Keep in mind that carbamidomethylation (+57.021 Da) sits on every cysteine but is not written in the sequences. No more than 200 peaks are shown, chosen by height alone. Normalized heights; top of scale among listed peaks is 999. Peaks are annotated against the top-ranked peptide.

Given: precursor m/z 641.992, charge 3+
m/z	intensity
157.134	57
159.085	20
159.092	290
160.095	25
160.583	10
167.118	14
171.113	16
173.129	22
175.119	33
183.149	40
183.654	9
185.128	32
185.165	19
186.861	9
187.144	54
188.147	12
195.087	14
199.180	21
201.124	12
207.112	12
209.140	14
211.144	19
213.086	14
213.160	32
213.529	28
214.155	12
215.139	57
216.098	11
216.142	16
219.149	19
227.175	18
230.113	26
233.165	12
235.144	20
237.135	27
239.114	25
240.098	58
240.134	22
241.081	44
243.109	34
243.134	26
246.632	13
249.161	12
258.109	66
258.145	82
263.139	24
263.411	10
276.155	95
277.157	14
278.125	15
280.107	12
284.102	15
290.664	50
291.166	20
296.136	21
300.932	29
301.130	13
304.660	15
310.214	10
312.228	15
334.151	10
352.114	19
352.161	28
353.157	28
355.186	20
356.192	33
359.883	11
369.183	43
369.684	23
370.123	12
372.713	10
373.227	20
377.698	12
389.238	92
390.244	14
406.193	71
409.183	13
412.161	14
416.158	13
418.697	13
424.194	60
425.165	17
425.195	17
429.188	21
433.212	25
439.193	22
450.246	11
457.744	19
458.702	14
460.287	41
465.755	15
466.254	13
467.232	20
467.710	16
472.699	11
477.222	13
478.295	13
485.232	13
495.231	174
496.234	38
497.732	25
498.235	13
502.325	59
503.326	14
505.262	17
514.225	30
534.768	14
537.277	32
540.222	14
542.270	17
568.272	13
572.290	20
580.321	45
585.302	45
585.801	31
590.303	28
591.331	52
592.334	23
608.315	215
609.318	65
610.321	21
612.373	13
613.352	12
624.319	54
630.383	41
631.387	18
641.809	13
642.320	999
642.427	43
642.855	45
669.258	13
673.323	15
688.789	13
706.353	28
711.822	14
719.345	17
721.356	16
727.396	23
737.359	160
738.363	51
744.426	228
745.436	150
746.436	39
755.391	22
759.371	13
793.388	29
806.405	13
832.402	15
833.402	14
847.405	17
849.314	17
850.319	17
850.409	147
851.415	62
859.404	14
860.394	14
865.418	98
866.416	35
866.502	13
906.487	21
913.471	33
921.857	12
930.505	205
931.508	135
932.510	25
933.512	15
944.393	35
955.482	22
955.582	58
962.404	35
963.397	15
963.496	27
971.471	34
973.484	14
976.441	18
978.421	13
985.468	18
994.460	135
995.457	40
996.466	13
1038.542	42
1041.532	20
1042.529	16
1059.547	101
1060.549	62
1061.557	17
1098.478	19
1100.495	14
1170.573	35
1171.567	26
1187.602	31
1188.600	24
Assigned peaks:
276.155 → y2+
389.238 → y3+
502.325 → y4+
630.383 → y5+
744.426 → y6+
372.713 → y6++
930.505 → y7+
465.755 → y7++
1059.547 → y8+
1187.602 → y9+
296.136 → b3+
353.157 → b4+
424.194 → b5+
495.231 → b6+
608.315 → b7+
304.660 → b7++
737.359 → b8+
369.183 → b8++
865.418 → b9+
433.212 → b9++
994.460 → b10+
497.732 → b10++
711.822 → b13++
258.145 → y2-H2O+
612.373 → y5-H2O+
613.352 → y5-NH3+
727.396 → y6-NH3+
913.471 → y7-NH3+
1041.532 → y8-H2O+
1170.573 → y9-NH3+
585.302 → y9-H2O++
806.405 → y14-NH3++
278.125 → b3-H2O+
477.222 → b6-H2O+
239.114 → b6-H2O++
590.303 → b7-H2O+
719.345 → b8-H2O+
847.405 → b9-H2O+
976.441 → b10-H2O+
580.321 → a7+
157.134 → AL-CO internal
185.128 → AL internal
195.087 → HG internal
199.180 → LL-CO internal
215.139 → LE-CO internal
227.175 → LL internal
230.113 → EQ-CO internal
240.098 → EQ-H2O internal
243.109 → NQ internal
243.134 → LE internal
258.109 → EQ internal
301.130 → WN internal
356.192 → NQL internal
429.188 → WNQ internal
542.270 → WNQL internal
159.092 → Imm-W
160.095 → Imm-W isotope
216.142 → LE-CO internal isotope
277.157 → y2+ isotope
369.684 → b8++ isotope
390.244 → y3+ isotope
425.195 → b5+ isotope
466.254 → y7++ isotope
496.234 → b6+ isotope
498.235 → b10++ isotope
503.326 → y4+ isotope
585.801 → y9-H2O++ isotope
609.318 → b7+ isotope
610.321 → b7+ 2nd isotope
631.387 → y5+ isotope
738.363 → b8+ isotope
866.416 → b9+ isotope
931.508 → y7+ isotope
932.510 → y7+ 2nd isotope
933.512 → y7+ 3rd isotope
995.457 → b10+ isotope
996.466 → b10+ 2nd isotope
1042.529 → y8-H2O+ isotope
1060.549 → y8+ isotope
1061.557 → y8+ 2nd isotope
1171.567 → y9-NH3+ isotope
1188.600 → y9+ isotope
ID: ASHGAALEQEWNQLLEK
Reliability: high
Modified residues: none; Calculated monoisotopic mass: 1922.9486 Da; Order not fixed by the main ion series: A1-H3, E16-K17

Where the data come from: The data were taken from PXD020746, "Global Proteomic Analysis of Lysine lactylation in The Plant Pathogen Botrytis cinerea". Proteome-wide survey of lysine lactylation in the necrotrophic plant pathogen Botrytis cinerea. Mycelial proteins from a pooled set of cultures were digested, lactylated peptides were enriched with a pan anti-lactyllysine antibody and identified by LC-MS/MS; there is no comparison between conditions. Mycelia grown in YEPD, lysed in urea buffer, TCA/acetone precipitated, trypsin digested, high-pH reverse-phase fractionated, anti-lactyllysine immunoaffinity enriched; nanoLC C18 reversed-phase, Q Exactive Orbitrap data-dependent MS/MS. The sample was digested using trypsin. Setup: Q Exactive HF, HCD.